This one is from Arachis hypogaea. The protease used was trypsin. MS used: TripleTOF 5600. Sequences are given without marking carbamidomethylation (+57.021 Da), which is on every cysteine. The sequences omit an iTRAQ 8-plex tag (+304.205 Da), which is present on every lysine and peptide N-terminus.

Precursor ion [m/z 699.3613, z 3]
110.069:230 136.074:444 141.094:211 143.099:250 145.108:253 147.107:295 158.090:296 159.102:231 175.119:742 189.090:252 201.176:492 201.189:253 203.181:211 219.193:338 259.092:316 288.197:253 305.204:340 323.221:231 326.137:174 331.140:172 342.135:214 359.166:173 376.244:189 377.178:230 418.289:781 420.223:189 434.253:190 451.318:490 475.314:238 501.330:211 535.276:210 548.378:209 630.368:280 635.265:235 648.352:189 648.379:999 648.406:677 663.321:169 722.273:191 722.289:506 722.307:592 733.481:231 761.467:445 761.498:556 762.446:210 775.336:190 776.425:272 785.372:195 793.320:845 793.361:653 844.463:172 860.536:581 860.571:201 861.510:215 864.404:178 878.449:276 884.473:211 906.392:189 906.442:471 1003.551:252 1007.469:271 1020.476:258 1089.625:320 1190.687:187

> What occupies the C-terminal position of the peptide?
The residue is arginine (R).

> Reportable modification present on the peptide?
Negative.

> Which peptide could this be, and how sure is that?
ITELVNDTLASEESDR
Confidence: high
Other candidates: none

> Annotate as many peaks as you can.
158.090 = y1-NH3; 175.119 = y1; 189.090 = y3 2+; 359.166 = y3-H2O; 377.178 = y3; 418.289 = b1; 501.330 = b2-H2O; 630.368 = b3-H2O; 635.265 = y5; 648.379 = b3; 722.289 = y6; 761.467 = b4; 775.336 = y7-H2O; 793.320 = y7; 860.536 = b5; 1007.469 = y9; 1089.625 = b7

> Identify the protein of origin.
3'(2'),5'-bisphosphate nucleotidase (Ahy_B03g062042, A0A444ZSZ3), residues 158 to 173.

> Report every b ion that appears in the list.
b1, b3, b4, b5 and b7.

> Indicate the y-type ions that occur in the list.
y1, y3, y5, y6, y7 and y9.